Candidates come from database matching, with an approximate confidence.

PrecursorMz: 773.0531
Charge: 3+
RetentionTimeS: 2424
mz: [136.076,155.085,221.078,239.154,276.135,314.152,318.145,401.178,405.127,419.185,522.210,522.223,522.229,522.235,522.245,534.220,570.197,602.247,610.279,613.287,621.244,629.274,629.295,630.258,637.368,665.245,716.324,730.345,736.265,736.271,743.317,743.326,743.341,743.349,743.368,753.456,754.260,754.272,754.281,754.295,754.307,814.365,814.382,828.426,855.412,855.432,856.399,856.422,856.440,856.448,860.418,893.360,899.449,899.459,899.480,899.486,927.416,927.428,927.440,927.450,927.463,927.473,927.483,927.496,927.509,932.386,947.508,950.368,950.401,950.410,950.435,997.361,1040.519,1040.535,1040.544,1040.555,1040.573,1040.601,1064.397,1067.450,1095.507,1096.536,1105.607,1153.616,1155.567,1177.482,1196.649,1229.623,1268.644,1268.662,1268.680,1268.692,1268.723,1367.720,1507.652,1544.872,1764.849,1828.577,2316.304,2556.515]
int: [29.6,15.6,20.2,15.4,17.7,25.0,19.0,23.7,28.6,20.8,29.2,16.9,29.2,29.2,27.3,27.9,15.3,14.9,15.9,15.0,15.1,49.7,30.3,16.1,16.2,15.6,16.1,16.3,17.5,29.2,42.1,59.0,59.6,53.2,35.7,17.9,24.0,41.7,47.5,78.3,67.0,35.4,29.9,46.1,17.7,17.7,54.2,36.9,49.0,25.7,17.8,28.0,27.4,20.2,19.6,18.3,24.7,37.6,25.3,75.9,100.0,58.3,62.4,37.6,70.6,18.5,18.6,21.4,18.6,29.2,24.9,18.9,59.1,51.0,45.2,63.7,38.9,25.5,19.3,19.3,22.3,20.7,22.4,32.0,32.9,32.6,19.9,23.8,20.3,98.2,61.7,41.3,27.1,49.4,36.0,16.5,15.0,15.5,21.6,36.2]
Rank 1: IREDDNIAIIDVPVPSFSDSD
Confidence in the match: 99%
Modifications: none | Calculated mass: 2316.1121 Da | Bonds covered: 11 of 20 | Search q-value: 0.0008 | From protein: Integral membrane protein 2A (ITM2A, O43736) | Protein positions: 117-137 | Organism: Homo sapiens | Precursor neutral mass: 2316.137 Da | Stretches of unproven order: I1-D5, P13-V14, P15-S16, F17-D19, S20-D21
Peak labels: 221.078 y2, 405.127 y4-H2O, 570.197 y5, 629.295 b5, 736.271 y7-H2O, 743.326 b6, 754.295 y7, 828.426 a7, 856.422 b7, 899.459 a8, 927.450 b8, 932.386 y9-H2O, 950.410 y9, 1040.519 b19-NH3 2+, 1040.535 b9, 1153.616 b10, 1268.644 b11, 1367.720 b12

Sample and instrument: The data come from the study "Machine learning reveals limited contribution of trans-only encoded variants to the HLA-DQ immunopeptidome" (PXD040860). Sample species: Homo sapiens. Recorded for this sample: run type: fraction series; strain: IHW09063; material: HLA-homozygous B lymphoblastoid cells; medium: RPMI with 15% fetal bovine serum and sodium pyruvate; extract: HLA-DQ-bound peptides (SPVL3 antibody affinity eluate); fraction: RP-HPLC fraction 25. The peptides under study were measured in the absence of a protease digestion step. Mass spectrometer used: TripleTOF 5600.